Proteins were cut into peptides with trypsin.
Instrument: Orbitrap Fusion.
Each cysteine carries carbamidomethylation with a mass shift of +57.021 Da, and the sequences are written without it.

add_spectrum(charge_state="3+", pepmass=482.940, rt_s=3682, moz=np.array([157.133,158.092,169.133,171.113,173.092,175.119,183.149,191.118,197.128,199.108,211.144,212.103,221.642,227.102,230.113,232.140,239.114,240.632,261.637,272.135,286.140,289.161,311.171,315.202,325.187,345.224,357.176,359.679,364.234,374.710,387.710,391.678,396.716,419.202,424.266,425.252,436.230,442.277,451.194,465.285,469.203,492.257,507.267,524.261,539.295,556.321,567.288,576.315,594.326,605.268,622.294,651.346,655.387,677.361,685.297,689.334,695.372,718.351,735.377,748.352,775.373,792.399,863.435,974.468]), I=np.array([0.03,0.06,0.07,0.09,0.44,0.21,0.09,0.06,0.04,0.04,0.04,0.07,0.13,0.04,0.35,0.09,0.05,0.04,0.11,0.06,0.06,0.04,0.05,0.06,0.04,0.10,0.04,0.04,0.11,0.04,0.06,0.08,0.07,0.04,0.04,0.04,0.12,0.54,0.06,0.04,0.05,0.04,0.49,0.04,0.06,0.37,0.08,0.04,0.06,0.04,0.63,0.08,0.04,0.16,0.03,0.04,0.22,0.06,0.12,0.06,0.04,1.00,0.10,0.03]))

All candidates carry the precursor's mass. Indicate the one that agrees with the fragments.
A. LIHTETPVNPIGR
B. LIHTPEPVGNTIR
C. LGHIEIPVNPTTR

Option A.

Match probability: 99%
Ion assignments:
- y_1, 175.12
- y_2, 232.14
- y_3, 345.22
- y_4, 442.28
- y_4++, 221.64
- y_5, 556.32
- y_6, 655.39
- b_3, 364.23
- b_4, 465.29
- b_5, 594.33
- b_6, 695.37
- b_7++, 396.72
- y_1-NH3, 158.09
- y_4-H2O, 424.27
- y_4-NH3, 425.25
- y_5-NH3, 539.30
- b_5-H2O, 576.32
- b_6-H2O, 677.36
- b_7-H2O++, 387.71
- int. PVN, 311.17
- int. NPI, 325.19
- int. HTET, 469.20